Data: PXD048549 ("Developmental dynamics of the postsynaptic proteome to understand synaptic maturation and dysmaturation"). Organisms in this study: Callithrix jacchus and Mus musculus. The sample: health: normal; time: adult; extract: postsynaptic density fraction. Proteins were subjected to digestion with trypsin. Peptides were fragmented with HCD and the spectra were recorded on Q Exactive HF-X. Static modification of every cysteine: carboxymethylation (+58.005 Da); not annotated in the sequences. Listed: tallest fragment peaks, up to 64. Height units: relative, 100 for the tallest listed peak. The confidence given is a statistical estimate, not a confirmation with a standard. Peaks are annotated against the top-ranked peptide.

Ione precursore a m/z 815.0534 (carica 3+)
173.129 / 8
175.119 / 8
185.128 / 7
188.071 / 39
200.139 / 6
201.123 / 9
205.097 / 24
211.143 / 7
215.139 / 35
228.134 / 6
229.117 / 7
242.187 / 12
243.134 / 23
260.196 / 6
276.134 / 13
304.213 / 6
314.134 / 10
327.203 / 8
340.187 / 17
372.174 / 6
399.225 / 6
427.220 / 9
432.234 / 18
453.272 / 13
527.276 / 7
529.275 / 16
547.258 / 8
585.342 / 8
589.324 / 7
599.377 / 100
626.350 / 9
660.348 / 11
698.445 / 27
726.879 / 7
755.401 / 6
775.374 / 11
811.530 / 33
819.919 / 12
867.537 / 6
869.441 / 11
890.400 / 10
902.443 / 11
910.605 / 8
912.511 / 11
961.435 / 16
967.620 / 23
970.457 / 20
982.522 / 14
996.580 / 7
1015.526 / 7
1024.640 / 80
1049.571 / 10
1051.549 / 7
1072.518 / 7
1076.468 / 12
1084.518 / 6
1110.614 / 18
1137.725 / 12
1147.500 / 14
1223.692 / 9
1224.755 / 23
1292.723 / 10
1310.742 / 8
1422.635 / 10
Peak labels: no ion series assigned
Assignment: unknown
Observed mass: 2442.138 Da